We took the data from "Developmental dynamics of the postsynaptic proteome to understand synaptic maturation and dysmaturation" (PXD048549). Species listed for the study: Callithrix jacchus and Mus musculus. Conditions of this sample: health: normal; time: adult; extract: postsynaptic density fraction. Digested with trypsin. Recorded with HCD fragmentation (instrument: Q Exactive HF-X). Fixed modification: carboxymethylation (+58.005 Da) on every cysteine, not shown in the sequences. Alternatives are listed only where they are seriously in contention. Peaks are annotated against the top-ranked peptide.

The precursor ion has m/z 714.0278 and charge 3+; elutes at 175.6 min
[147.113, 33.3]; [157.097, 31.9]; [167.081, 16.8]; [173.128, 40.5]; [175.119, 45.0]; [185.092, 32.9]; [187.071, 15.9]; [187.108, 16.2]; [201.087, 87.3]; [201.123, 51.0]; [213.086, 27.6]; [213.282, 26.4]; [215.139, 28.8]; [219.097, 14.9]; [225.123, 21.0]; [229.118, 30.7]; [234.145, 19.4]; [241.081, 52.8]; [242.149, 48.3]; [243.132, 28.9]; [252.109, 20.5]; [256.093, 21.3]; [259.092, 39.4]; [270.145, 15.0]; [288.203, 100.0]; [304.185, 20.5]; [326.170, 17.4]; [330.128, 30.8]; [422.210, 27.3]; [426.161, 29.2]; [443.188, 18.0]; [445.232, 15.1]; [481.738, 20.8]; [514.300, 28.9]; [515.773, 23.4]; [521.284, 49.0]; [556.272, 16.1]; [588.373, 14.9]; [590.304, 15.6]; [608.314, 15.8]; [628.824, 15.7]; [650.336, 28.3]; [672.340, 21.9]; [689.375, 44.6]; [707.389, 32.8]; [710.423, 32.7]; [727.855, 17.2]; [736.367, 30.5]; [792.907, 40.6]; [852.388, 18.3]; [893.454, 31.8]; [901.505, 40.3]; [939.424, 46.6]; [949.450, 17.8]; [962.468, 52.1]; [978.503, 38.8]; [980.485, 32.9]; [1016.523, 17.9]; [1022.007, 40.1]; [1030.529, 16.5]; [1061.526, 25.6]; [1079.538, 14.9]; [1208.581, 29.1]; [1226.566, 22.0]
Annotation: 175.119 -> y1, 1030.529 -> y9, 515.773 -> y9(2+), 628.824 -> y11(2+), 672.340 -> y12(2+), 736.367 -> y13(2+), 792.907 -> y14(2+), 978.503 -> y18(2+), 1022.007 -> y19(2+), 185.092 -> b2, 443.188 -> b5, 556.272 -> b6, 727.855 -> y13-17(2+), 167.081 -> b2-18, 426.161 -> b5-17, 157.097 -> a2
Best hit: PSSGNLLQSPEPSYGPTRPR
Conf.: 90%
Mods: none
Monoisotopic mass: 2139.0709 Da
Precursor error: -4.3 ppm
Matched intensity: 23%
Organism: Callithrix jacchus
Order not fixed by the main ion series: S3-N5, P10-E11, P12-P19